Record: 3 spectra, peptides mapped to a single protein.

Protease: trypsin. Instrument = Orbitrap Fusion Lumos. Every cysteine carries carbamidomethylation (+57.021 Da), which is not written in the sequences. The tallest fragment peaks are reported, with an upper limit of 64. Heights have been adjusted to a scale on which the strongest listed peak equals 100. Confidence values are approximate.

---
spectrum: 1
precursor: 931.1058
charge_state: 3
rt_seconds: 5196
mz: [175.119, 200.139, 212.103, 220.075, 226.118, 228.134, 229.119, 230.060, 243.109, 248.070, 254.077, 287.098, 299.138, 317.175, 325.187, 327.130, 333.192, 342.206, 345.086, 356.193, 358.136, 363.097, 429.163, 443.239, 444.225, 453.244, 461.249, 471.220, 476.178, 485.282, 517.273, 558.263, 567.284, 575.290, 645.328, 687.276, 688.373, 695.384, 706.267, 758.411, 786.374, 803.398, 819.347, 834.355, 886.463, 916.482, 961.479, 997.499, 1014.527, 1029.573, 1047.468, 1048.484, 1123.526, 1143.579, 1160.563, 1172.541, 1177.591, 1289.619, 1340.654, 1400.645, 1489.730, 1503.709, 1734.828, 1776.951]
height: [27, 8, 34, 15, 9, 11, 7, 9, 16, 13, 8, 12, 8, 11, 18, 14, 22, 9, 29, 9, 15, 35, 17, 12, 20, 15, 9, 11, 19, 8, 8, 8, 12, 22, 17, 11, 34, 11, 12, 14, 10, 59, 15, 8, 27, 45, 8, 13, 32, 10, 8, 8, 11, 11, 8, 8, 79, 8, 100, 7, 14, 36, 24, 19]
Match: CSDPNLQNKPTDDYNLIDLNQWK (prob. 99%)
Peak assignments: 220.075 is a2, 230.060 is b2-18, 248.070 is b2, 325.187 is internal PNL, 327.130 is internal DPN, 333.192 is y2, 345.086 is b3-18, 356.193 is internal NLQ, 363.097 is b3, 429.163 is internal PTDD, 443.239 is y3-18, 444.225 is y3-17, 453.244 is internal PNLQ, 461.249 is y3, 471.220 is internal DLNQ, 558.263 is y4-17, 567.284 is internal PNLQN, 575.290 is y4, 645.328 is y10-17^2, 687.276 is b6, 688.373 is y5, 695.384 is internal PNLQNK, 706.267 is internal PTDDYN, 786.374 is y6-17, 803.398 is y6, 916.482 is y7, 1029.573 is y8, 1734.828 is y14

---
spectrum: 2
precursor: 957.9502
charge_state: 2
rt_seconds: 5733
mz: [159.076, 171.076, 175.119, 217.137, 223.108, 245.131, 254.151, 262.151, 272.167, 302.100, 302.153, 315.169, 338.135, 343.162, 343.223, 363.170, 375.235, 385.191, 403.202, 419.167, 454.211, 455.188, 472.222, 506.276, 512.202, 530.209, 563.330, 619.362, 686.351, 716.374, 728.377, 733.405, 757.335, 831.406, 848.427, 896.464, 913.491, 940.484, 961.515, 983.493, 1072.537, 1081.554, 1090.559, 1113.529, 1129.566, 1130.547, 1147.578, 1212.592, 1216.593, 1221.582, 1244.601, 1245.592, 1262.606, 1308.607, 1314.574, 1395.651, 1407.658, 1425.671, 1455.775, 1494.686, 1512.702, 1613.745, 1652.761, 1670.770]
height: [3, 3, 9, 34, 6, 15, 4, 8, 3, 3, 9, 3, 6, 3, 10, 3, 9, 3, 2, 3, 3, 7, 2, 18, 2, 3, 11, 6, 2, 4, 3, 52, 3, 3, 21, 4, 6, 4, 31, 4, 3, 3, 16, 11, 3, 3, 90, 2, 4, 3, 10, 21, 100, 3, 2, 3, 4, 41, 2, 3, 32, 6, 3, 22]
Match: MLGTSYN(+0.98)GELDNIMLSR (prob. 99%)
Peak assignments: 159.076 is internal GT, 175.119 is y1, 217.137 is a2, 245.131 is b2, 262.151 is y2, 302.100 is internal N(+0.98)GE, 302.153 is b3, 343.162 is internal LDN, 375.235 is y3, 385.191 is b4-18, 403.202 is b4, 472.222 is b5-18, 506.276 is y4, 619.362 is y5, 716.374 is y6-17, 733.405 is y6, 831.406 is y7-17, 848.427 is y7, 961.515 is y8, 1072.537 is y9-18, 1090.559 is y9, 1129.566 is y10-18, 1130.547 is y10-17, 1147.578 is y10, 1244.601 is y11-18, 1262.606 is y11, 1407.658 is y12-18, 1425.671 is y12, 1494.686 is y13-18, 1512.702 is y13, 1613.745 is y14, 1652.761 is y15-18, 1670.770 is y15

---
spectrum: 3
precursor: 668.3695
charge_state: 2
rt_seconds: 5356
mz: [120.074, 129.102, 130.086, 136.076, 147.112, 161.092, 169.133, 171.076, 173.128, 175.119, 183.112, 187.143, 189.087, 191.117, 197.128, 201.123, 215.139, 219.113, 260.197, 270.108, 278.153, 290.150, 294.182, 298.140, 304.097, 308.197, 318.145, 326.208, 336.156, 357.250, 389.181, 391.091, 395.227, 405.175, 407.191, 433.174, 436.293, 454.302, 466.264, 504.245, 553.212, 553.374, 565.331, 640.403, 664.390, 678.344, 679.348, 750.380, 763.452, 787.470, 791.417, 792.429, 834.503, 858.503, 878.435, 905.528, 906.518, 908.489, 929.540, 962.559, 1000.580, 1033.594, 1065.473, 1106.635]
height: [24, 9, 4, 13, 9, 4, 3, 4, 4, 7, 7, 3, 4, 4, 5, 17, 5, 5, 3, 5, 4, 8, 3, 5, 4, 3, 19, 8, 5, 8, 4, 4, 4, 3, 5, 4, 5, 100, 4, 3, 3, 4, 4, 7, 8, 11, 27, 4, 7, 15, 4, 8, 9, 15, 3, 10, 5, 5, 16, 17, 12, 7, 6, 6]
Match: STFAAAFSVPPLK (prob. 99%)
Peak assignments: 129.102 is y1-18, 130.086 is y1-17, 147.112 is y1, 161.092 is a2, 169.133 is internal VP-28, 171.076 is b2-18, 189.087 is b2, 191.117 is internal FA-28, 197.128 is internal VP, 219.113 is internal FA, 260.197 is y2, 290.150 is internal FAA, 294.182 is internal VPP, 308.197 is internal PPL, 318.145 is b3-18, 336.156 is b3, 357.250 is y3, 389.181 is b4-18, 407.191 is b4, 436.293 is y4-18, 454.302 is y4, 553.374 is y5, 565.331 is y11-18^2, 640.403 is y6, 787.470 is y7, 858.503 is y8, 929.540 is y9, 1000.580 is y10

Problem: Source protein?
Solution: PLAT domain-containing protein (g.19233, A0A1B6GEY0, Cuerna arida).